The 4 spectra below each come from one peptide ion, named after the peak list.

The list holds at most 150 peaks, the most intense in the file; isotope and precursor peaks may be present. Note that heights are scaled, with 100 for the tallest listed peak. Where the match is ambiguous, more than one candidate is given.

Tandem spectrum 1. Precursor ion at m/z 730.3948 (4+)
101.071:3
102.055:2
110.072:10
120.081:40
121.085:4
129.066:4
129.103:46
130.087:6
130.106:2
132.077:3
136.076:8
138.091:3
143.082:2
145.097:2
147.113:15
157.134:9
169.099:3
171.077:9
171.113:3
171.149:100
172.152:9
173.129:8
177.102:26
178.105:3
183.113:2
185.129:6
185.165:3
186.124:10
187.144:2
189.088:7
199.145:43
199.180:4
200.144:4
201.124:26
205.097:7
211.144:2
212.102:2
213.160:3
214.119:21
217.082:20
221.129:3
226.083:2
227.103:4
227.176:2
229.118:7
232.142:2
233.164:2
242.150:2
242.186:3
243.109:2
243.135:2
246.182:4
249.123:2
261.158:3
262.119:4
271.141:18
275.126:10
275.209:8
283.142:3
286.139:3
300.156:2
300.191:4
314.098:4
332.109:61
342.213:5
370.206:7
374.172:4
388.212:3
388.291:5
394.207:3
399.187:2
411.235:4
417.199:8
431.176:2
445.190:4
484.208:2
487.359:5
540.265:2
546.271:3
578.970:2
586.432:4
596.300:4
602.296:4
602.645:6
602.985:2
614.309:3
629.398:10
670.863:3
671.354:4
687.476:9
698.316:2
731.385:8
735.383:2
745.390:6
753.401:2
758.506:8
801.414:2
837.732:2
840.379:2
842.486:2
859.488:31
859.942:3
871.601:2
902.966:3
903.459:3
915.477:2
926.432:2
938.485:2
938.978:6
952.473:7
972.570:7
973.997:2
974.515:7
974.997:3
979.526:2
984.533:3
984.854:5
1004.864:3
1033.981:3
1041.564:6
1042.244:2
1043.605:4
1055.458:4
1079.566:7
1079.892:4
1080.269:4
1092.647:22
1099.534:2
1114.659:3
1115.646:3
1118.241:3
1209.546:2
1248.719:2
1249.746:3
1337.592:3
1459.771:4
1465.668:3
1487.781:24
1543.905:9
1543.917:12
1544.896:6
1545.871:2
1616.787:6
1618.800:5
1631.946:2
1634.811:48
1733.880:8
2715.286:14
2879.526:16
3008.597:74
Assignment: HHIIPDRIEAGTFM(+15.99)VAAAITEGNVLVK
Estimated probability: 99%
Peak assignments:
147.113 y1
246.182 y2
629.398 y6
859.488 y8
972.570 y9
1043.605 y10
1114.659 y11
275.126 b2
388.212 b3
670.863 b12++
1487.781 b13
1634.811 b14
1733.880 b15
902.966 b16++
938.485 b17++
973.997 b18++
129.103 y1-H2O
130.087 y1-NH3
370.206 b3-H2O
242.150 b4-H2O++
735.383 b13-H2O++
1616.787 b14-H2O
214.119 internal AAA
271.141 internal GNV
102.055 immonium E
110.072 immonium H
120.081 immonium F
121.085 immonium F isotope
130.106 y1-H2O isotope

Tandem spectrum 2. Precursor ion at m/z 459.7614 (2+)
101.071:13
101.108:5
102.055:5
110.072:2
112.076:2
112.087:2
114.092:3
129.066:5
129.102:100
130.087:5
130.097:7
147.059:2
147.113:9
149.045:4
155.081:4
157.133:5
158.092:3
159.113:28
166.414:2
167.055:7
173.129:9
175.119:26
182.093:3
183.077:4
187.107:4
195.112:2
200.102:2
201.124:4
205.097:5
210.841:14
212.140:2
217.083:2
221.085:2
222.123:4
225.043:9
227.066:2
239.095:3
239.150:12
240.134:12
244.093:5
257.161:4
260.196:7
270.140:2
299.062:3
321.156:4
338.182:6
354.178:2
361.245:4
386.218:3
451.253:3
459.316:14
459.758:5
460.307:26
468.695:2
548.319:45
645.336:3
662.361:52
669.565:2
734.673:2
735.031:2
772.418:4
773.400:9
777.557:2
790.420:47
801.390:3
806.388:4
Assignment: KQNPIYR
Estimated probability: 99%
Peak assignments:
175.119 y1
338.182 y2
548.319 y4
662.361 y5
790.420 y6
257.161 b2
158.092 y1-NH3
321.156 y2-NH3
645.336 y5-NH3
773.400 y6-NH3
239.150 b2-H2O
240.134 b2-NH3
354.178 b3-NH3
101.108 a1
459.758 parent++
101.071 immonium Q
112.087 immonium R-NH3

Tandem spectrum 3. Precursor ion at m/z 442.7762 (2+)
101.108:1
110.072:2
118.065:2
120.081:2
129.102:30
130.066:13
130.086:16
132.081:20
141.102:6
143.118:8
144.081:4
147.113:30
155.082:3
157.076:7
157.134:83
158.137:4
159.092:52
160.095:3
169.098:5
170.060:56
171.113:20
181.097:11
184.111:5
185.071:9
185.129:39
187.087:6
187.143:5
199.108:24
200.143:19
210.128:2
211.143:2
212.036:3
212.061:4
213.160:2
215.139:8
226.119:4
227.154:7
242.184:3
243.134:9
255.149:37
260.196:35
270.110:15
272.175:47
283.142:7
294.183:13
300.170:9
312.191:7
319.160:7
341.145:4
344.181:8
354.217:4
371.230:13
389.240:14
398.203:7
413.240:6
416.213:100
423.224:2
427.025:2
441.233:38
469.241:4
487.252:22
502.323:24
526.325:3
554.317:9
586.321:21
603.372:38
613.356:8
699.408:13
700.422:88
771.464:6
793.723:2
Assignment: IAPTIELK
Estimated probability: 99%
Peak assignments:
147.113 y1
260.196 y2
389.240 y3
502.323 y4
603.372 y5
700.422 y6
771.464 y7
185.129 b2
129.102 y1-H2O
130.086 y1-NH3
242.184 y2-H2O
371.230 y3-H2O
157.134 a2
294.183 internal PTI-H2O
312.191 internal PTI
344.181 internal TIE
441.233 internal PTIE
554.317 internal PTIEL
101.108 immonium K
158.137 a2 isotope

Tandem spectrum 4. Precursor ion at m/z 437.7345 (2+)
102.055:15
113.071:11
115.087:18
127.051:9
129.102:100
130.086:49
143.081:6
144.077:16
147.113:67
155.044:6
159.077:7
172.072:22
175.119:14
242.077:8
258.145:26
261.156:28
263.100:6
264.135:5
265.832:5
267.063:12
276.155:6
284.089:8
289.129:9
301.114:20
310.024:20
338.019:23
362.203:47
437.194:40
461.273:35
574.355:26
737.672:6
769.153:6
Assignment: NGEIVTNK
Estimated probability: 99%
Peak assignments:
147.113 y1
261.156 y2
362.203 y3
461.273 y4
574.355 y5
172.072 b2
301.114 b3
129.102 y1-H2O
130.086 y1-NH3
155.044 b2-NH3
284.089 b3-NH3
144.077 a2
102.055 immonium E

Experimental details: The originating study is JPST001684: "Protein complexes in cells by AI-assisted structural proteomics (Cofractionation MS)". The sample was sourced from Bacillus subtilis subsp. subtilis str. 168. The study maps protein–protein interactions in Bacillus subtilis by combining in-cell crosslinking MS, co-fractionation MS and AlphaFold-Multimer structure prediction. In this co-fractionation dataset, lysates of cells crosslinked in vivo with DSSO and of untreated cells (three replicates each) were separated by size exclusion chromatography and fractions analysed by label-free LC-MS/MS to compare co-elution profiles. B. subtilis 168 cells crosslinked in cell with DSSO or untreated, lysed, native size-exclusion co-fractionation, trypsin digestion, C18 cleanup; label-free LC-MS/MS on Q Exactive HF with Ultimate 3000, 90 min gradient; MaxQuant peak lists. Enzyme: trypsin.